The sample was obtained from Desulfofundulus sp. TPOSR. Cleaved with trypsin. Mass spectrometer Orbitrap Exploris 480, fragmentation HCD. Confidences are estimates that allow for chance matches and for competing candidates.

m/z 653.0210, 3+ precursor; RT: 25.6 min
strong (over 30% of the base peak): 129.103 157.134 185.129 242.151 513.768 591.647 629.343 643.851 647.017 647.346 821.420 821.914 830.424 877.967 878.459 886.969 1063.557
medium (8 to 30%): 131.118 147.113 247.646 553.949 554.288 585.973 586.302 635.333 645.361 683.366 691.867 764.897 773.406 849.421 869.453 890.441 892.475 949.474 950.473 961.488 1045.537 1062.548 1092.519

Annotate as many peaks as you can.
247.646 -> y3²⁺ +RYR | 513.768 -> y7²⁺ | 635.333 -> y9²⁺ +KD | 691.867 -> y10²⁺ +L | 773.406 -> y11²⁺ +Y | 830.424 -> y12²⁺ +N | 553.949 -> y12³⁺ | 886.969 -> y13²⁺ +L | 591.647 -> y13³⁺ | 629.343 -> y14³⁺ +L | 185.129 -> b2 +AL | 683.366 -> y10-NH3²⁺ | 764.897 -> y11-NH3²⁺ | 821.420 -> y12-H2O²⁺ | 821.914 -> y12-NH3²⁺ | 877.967 -> y13-H2O²⁺ | 878.459 -> y13-NH3²⁺ | 157.134 -> a2 | 647.017 -> parent-H2O³⁺ | 647.346 -> parent-NH3³⁺ | 554.288 -> y12³⁺ iso1

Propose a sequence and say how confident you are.
#1 ALLNYLKDRNFDRYR (99%)
Looks chimeric with: LTMANMAVEAGAK, charge 2, m/z 653.83; its peaks: 147.113 -> y1 | 645.361 -> y7 | 890.441 -> y9 | 961.488 -> y10 | 1092.519 -> y11